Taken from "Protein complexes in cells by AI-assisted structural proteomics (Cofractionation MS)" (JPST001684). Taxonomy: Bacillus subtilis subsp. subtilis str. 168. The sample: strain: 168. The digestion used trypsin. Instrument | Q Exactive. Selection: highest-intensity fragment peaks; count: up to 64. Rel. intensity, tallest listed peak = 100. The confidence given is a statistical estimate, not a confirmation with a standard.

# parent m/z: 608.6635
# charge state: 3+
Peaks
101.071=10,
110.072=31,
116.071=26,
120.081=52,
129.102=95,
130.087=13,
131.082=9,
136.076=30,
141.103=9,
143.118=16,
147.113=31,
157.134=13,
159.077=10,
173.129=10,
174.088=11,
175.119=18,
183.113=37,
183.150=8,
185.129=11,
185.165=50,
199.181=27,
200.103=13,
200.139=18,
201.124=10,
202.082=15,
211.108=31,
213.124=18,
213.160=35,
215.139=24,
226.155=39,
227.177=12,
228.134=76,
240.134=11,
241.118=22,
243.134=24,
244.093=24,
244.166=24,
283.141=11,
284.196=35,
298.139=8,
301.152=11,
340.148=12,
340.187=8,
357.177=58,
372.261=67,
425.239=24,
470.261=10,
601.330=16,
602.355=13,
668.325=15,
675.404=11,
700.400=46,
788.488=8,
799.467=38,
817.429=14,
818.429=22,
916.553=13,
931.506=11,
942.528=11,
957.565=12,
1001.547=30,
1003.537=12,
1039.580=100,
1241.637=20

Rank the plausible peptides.
1. LNELLSDPE[+14.0157]VVNDPKK (confidence 0.90)

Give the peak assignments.
y(1) (147.113), y(3) (372.261), y(5) (601.330), y(6) (700.400), y(7) (799.467), y(8) (942.528), y(9) (1039.580), y(11) (1241.637), b(2) (228.134), b(3) (357.177), b(4) (470.261), y(1)-H2O (129.102), y(1)-NH3 (130.087), b(2)-NH3 (211.108), b(3)-NH3 (340.148), a(2) (200.139), internal PE[+14.0157]V (340.187), internal PE[+14.0157]VVND (668.325)

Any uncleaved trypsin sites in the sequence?
Cleavage did not occur after K15; the total is 1.

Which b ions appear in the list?
b2, b3 and b4.

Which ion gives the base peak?
The peak at m/z 1039.580 is assigned to y(9), which represents the last 9 residues (PEVVNDPKK), charge 1+.